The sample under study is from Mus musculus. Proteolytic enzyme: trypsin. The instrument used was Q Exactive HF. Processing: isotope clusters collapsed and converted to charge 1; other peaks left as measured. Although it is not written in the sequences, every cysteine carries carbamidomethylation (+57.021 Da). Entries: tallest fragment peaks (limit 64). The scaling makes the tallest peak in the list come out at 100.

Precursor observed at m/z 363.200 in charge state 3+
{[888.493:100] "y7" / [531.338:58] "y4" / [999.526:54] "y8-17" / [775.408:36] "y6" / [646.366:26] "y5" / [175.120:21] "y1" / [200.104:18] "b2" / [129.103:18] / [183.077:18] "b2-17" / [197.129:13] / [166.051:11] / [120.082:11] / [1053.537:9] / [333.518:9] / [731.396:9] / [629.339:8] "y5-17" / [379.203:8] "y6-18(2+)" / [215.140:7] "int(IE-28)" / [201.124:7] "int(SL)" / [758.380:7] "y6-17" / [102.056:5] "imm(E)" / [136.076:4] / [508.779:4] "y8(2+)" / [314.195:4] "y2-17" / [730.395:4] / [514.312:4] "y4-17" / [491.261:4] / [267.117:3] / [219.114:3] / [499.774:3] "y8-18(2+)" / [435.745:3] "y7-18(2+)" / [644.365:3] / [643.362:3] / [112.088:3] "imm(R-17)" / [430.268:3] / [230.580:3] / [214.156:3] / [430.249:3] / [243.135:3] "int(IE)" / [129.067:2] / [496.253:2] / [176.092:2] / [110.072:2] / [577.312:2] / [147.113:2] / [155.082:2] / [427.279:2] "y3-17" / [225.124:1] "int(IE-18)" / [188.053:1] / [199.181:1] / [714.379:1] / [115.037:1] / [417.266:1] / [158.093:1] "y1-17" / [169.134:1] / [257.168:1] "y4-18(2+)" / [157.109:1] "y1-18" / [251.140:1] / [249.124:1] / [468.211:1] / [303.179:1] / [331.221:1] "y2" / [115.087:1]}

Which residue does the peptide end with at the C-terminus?
Residue: arginine (R).

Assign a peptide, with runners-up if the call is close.
AQIEDSLRR
Match probability: 0.99